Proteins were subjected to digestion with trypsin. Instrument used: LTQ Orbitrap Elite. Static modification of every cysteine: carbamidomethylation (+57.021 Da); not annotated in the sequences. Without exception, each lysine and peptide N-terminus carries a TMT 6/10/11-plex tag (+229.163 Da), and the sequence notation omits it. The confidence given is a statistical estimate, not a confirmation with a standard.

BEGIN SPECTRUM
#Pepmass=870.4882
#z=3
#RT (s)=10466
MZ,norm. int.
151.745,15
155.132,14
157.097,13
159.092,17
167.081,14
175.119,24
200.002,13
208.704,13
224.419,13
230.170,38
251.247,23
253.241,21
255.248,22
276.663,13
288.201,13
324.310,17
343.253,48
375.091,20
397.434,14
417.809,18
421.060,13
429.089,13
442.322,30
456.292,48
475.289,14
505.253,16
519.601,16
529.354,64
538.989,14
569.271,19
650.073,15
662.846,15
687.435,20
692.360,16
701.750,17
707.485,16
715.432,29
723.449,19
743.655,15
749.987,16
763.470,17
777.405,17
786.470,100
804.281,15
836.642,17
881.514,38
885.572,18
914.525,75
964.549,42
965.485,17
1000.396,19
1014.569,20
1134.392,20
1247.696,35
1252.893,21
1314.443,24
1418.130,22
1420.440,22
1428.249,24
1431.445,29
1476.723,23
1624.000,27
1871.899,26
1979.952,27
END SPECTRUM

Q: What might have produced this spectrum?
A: IVSWAQVGLDPSVM(ox)GTGPIPAIR
Estimated probability: 90%
Other candidates: -

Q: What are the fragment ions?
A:
159.09	W immonium
175.12	y(1)
230.17	cleaved tag
288.20	y(2)
343.25	b(1)
442.32	b(2)
456.29	y(4)
529.35	b(3)
687.44	a(4)
715.43	b(4)
723.45	y(7)
786.47	b(5)
881.51	y(9)
914.53	b(6)
964.55	y(10)-CH4SO

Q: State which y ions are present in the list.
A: y1, y2, y4, y7 and y9.

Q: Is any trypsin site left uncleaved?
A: Missed sites: 0.

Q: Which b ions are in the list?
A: b1, b2, b3, b4, b5 and b6.